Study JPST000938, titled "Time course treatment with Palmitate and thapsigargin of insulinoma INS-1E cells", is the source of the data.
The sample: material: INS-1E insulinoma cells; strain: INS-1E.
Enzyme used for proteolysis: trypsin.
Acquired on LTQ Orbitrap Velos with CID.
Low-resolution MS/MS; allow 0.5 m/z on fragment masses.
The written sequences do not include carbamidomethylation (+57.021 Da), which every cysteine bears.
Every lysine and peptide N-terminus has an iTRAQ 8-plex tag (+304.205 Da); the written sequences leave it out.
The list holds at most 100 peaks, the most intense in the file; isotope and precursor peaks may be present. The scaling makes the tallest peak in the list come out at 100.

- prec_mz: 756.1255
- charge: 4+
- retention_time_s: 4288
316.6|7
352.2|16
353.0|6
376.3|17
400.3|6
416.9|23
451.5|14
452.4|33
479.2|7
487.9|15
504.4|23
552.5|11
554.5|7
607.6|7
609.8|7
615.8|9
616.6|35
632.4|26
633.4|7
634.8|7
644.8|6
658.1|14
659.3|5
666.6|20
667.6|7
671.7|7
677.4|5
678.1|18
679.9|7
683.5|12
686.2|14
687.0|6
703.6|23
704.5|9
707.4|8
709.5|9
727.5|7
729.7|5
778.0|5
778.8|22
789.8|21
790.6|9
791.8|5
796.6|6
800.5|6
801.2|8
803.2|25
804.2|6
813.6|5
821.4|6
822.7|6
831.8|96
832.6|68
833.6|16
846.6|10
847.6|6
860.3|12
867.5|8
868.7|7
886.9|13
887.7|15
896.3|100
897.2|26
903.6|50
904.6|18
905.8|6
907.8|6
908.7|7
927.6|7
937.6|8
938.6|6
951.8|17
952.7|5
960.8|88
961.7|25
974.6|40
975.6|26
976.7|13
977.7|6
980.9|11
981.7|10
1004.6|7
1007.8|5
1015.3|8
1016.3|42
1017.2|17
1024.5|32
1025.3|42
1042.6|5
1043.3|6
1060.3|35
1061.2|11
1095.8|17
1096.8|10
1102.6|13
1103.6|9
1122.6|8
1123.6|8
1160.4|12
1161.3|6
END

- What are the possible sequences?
  1) AQQAEAAQEEGLCLDVHALEELHR [99%]

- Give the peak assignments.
  376.3 [b(1)], 452.4 [b(6)²⁺], 504.4 [b(2)], 554.5 [y(4)], 616.6 [b(9)²⁺], 632.4 [b(3)], 633.4 [b(3)+i], 666.6 [y(11)²⁺], 683.5 [y(5)], 703.6 [b(4)], 704.5 [b(4)+i], 707.4 [y(18)³⁺], 796.6 [y(6)], 803.2 [y(13)²⁺], 831.8 [y(14)²⁺], 867.5 [y(7)], 896.3 [y(15)²⁺], 903.6 [b(6)], 904.6 [b(6)+i], 960.8 [y(16)²⁺], 974.6 [b(7)], 975.6 [b(7)+i], 1004.6 [y(8)], 1024.5 [y(17)²⁺], 1060.3 [y(18)²⁺], 1095.8 [y(19)²⁺], 1102.6 [b(8)], 1160.4 [y(20)²⁺]

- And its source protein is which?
  Alanine--tRNA ligase, mitochondrial (Aars2, D3ZX08, Rattus norvegicus), residues 481 to 504.

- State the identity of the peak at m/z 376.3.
  At m/z 376.3: b(1), corresponding to the first residue (A), charge 1+.

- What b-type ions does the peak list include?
  b1, b2, b3, b4, b6, b7, b8 and b9.